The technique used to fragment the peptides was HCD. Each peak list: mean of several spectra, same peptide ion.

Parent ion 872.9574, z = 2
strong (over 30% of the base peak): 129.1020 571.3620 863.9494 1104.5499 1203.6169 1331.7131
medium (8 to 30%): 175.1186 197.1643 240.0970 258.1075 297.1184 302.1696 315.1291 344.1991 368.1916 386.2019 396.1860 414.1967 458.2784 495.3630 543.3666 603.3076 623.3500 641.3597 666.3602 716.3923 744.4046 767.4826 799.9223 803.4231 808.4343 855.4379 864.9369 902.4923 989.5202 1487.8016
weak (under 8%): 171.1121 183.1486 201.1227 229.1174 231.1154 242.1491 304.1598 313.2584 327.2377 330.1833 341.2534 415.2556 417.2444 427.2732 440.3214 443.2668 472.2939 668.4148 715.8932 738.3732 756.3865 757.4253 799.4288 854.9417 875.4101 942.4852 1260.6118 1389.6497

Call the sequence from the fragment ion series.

The precursor ion (m/z 872.9574, charge 2+) has a neutral mass of 1743.900 Da.

Reading the y ions from the C-terminus, with water plus a proton (19.018) as the start:
y1 175.1186: +156.1008 = R
y2 304.1598: +129.0412 = E
y3 417.2444: +113.0846 = L/I
y? 603.3076: +186.0632 = tentatively W, or A + D, or E + G, order unknown
y? 716.3923: +113.0847 = L/I
y? 803.4231: +87.0308 = S
y? 902.4923: +99.0692 = V
y? 989.5202: +87.0279 = S
y? 1104.5499: +115.0297 = D
y? 1203.6169: +99.0670 = V
y? 1331.7131: +128.0962 = K
y? 1487.8016: +156.0885 = tentatively R, or G + V, order unknown
Final y -> MH+: 257.11 = tentatively A + W, or E + Q, order unknown

b-ion ladder, read starting at the N-terminus, from a single proton (1.007):
b2 258.1075: +257.1002 = tentatively A + W, or E + Q, order unknown
b3 315.1291: +57.0216 = G
b4 414.1967: +99.0676 = V
b6 641.3597: +227.1630 = tentatively K + V, order unknown
b7 756.3865: +115.0268 = D
b? 942.4852: +186.0987 = tentatively W, or S + V, order unknown

Combined: (257.1002 Da)GVKVDSVSL(186.0632 Da)LER. These steps give only the mass of each gap. Read L as L or I.

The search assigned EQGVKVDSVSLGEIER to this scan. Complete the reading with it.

EQ weighs 257.101, for the gap of 257.1002.
GE weighs 186.064, for the gap of 186.0632.
Its calculated mass is 1743.900 Da, and the precursor gives 1743.900.

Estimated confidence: 99%
Marked peaks: 863.95 precursor-H2O²⁺, 1104.55 y10, 1203.62 y11, 1331.71 y12, 989.52 y9, 803.42 y7, 297.12 b3-H2O, 666.36 y12²⁺, 315.13 b3, 744.40 y14²⁺, 175.12 y1, 623.35 b6-H2O, 641.36 b6, 414.20 b4, 603.31 y5, 240.10 b2-H2O, 396.19 b4-H2O, 799.92 y15-NH3²⁺, 258.11 b2, 1487.80 y14, 902.49 y8, 386.20 a4, 808.43 y15²⁺, 716.39 y6, 756.39 b7, 417.24 y3, 327.24 VKV internal, 799.43 y15-H2O²⁺, 201.12 SL internal, 738.37 b7-H2O, 715.89 y13²⁺, 171.11 LG internal, 942.49 b9, 304.16 y2